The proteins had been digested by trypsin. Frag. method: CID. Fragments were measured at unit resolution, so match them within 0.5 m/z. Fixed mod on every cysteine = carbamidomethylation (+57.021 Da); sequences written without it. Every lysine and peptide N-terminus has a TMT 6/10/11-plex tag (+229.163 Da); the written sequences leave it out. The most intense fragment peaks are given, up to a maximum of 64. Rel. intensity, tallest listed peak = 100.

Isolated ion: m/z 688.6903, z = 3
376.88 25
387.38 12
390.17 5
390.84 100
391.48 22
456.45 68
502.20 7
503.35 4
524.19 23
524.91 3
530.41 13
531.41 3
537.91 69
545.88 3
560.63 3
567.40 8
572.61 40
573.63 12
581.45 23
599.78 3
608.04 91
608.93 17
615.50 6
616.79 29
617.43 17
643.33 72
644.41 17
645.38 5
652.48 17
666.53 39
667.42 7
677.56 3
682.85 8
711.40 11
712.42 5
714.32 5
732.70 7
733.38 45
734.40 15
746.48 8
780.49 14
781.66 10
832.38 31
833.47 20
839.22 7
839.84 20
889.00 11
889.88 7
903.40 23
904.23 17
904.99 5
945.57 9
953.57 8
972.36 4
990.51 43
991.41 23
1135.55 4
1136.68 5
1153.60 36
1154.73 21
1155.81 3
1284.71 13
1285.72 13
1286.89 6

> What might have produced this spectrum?
VSNLHMYSAVCADVIR
Est. probability: 99%

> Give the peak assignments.
390.84: b5 2+, 608.04: b9-H2O 2+, 643.33: b4, 537.91: b7 2+, 456.45: b6 2+, 733.38: y6, 990.51: y9, 666.53: b10 2+, 1153.60: y10, 832.38: y7, 616.79: b9 2+, 903.40: y8, 581.45: b8 2+, 991.41: y9 M+1, 1154.73: y10 M+1, 833.47: y7 M+1, 839.84: b13 2+, 904.23: y8 M+1, 644.41: b4 M+1, 734.40: y6 M+1, 780.49: b5, 530.41: b3, 1285.72: y11 M+1, 1284.71: y11, 387.38: y3, 711.40: y12 2+, 889.00: b14 2+, 945.57: b15 2+, 746.48: b11 2+, 1135.55: y10-H2O, 531.41: b3 M+1